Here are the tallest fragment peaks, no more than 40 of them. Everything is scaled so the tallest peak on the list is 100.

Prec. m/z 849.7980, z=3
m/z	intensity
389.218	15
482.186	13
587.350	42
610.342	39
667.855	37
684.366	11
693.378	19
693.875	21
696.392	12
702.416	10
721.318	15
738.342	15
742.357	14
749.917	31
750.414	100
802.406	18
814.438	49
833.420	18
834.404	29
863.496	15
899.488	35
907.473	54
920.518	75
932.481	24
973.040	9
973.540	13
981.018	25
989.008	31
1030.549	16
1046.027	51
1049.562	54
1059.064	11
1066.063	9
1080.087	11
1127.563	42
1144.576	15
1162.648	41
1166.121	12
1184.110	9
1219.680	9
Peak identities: y_6 = 587.350, y_7 = 750.414, y_8 = 863.496, y_9 = 920.518, y_10 = 1049.562, y_11 = 1162.648, y_13^2 = 702.416, y_18^2 = 973.040, y_19^2 = 1030.549, y_20^2 = 1080.087, b_3 = 389.218, b_8 = 932.481, b_12^2 = 693.378, b_13^2 = 749.917, b_14^2 = 814.438, b_16^2 = 899.488, b_17^2 = 981.018, b_19^2 = 1059.064, b_12-18^2 = 684.366, PDKILE internal = 696.392, b_12^2 M+1 = 693.875, y_18^2 M+1 = 973.540
Leading candidate: IFQVDKSNPDKILEGIYGVNVAK (99%)
Modified residues: none
Chemical formula: C116H187N29O35
Precursor error: -0.9 ppm
Matched intensity: 60%
Cleavages seen: 12 of 22
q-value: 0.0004
Measured neutral mass: 2546.372 Da

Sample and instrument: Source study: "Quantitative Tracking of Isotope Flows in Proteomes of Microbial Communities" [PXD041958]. The sample: organism: acid mine drainage microbial community; material: biofilm; time: time point 0; setting: laboratory bioreactor, 40 °C, aerobic. The proteins were cleaved with trypsin. Precursors were fragmented using CID; instrument: LTQ Orbitrap Velos.